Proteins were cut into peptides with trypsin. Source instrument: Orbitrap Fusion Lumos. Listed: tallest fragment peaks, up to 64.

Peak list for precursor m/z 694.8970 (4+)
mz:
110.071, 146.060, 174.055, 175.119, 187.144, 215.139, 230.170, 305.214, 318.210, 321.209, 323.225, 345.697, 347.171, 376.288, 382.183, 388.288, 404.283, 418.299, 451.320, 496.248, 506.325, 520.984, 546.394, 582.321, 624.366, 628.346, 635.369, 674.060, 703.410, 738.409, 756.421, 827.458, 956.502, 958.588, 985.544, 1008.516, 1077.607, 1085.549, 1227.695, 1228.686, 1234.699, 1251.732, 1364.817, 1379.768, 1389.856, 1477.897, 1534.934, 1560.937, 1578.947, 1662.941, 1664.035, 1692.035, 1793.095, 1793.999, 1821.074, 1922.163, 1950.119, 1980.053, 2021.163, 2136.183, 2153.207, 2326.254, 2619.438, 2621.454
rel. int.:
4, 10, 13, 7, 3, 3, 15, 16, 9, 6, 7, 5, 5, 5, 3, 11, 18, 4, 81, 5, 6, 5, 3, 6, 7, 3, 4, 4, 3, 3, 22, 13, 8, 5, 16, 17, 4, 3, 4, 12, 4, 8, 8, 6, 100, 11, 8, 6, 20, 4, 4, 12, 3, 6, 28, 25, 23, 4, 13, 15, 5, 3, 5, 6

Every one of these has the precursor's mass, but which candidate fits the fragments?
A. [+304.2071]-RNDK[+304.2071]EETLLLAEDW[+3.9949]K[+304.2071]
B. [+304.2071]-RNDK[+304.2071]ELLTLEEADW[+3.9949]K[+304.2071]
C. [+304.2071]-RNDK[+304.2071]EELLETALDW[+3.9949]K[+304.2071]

Answer: B
Matches among the b and y ions: 9 for A, 16 for B and 7 for C.

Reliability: 90%
Matched peaks: LT-28 internal = 187.144; LT internal = 215.139; whole tag = 305.214; b3^2+ = 345.697; y1 = 451.320; y2-17 = 624.366; y3-18 = 738.409; y3 = 756.421; y4 = 827.458; y5 = 956.502; y6 = 1085.549; b5-17 = 1234.699; b5 = 1251.732; b6 = 1364.817; b7 = 1477.897; b8-18 = 1560.937; b8 = 1578.947; a9 = 1664.035; b9 = 1692.035; b10 = 1821.074; b11 = 1950.119; b12 = 2021.163; b13 = 2136.183; b14 = 2326.254